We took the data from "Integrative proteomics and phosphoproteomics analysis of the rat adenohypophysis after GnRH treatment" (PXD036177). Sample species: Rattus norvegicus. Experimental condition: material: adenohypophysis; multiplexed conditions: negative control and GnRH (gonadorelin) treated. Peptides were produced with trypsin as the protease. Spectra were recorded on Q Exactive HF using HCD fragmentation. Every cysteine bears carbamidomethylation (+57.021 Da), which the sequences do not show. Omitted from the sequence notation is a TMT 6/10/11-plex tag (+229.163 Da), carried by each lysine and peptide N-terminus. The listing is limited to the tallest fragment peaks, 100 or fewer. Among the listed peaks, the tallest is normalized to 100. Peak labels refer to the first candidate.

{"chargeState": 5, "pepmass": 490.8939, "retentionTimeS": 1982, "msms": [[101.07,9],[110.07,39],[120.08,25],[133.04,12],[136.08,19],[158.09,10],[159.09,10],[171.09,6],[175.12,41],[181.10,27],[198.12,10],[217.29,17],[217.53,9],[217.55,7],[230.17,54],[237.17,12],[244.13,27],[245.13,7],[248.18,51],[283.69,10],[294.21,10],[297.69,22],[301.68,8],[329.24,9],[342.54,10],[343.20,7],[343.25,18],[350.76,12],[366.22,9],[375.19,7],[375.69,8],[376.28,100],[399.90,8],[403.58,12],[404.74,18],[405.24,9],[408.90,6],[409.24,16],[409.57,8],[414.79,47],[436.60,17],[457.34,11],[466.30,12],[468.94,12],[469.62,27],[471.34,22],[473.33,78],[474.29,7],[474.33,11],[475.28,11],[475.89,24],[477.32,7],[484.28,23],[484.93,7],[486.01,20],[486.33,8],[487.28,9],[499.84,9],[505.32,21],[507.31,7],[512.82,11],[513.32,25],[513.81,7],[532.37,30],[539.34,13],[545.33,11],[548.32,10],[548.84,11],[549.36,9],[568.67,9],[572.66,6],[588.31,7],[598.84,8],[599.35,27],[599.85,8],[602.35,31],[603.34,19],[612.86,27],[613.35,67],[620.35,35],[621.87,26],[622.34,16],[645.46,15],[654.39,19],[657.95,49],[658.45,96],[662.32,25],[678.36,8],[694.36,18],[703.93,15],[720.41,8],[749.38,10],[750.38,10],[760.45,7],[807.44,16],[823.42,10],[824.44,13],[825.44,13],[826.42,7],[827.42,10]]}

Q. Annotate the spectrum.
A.
ion	m/z
y1 +K	376.28
y2 +P	473.33
y2++	237.17
y5++ +CAI	409.24
y9++	621.87
b1++ +K	294.21
b2++ +I	350.76
b3++ +Q	414.79
b6+++ +DHQ	403.58
b7++ +V	654.39
b7+++	436.60
b8++ +V	703.93
b8+++	469.62
b9+++ +I	507.31
b10+++ +N	545.33
y9-NH3++	613.35
Q immonium	101.07
H immonium	110.07
C(cam) immonium	133.04
cleaved tag	230.17

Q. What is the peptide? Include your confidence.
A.
- KIQDHQVVINCAIPK | 0.90

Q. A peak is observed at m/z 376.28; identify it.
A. m/z 376.28, ion y1, the last residue (K), charge 1+.